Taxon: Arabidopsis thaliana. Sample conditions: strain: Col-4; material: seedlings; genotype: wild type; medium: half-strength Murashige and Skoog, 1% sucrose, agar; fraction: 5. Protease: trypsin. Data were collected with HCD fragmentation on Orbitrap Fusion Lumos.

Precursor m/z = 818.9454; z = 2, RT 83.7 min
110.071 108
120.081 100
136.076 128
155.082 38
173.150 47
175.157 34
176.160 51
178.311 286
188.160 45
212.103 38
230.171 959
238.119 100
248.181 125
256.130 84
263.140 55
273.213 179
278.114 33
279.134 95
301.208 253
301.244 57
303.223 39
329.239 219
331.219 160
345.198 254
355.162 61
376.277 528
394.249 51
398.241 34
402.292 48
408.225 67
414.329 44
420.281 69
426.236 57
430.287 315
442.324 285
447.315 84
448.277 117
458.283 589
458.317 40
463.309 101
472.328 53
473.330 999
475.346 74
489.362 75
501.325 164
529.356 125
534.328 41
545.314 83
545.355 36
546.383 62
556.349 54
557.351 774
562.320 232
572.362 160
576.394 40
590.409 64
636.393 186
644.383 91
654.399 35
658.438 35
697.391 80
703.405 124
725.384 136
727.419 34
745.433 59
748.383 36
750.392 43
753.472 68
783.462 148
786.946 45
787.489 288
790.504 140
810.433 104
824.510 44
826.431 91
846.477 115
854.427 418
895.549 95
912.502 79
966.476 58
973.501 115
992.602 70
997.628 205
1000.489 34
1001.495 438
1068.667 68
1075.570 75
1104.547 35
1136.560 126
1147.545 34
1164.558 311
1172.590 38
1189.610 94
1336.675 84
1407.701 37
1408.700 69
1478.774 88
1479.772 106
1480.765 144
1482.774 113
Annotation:
376.277,y1 +K(+229.16)
473.330,y2 +P
636.393,y3 +Y
783.462,y4 +F
912.502,y5 +E
1075.570,y6 +Y
1189.610,y7 +N
1336.675,y8 +F
301.208,b1 +(+229.16)-A
448.277,b2 +F
562.320,b3 +N
725.384,b4 +Y
854.427,b5 +E
1001.495,b6 +F
1164.558,b7 +Y
1172.590,y7-NH3
273.213,a1
420.281,a2
534.328,a3
697.391,a4
826.431,a5
973.501,a6
1136.560,a7
810.433,precursor-NH3++
120.081,imm. F
136.076,imm. Y
230.171,whole tag
Match: (+229.16)-AFNYEFYPK(+229.16) - confident
Matched intensity: 44% | Bond coverage: 8 of 8 | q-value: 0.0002 | Precursor neutral mass: 1635.876 Da
Further peaks fit a co-eluting peptide: (+229.16)-DISVTTPFAVK(+229.16)/2 at m/z 818.49, with b2 458.283, y2 475.346, b3 545.314, y3 546.383, b4 644.383, b5 745.433, y5 790.504, b6 846.477, y7 992.602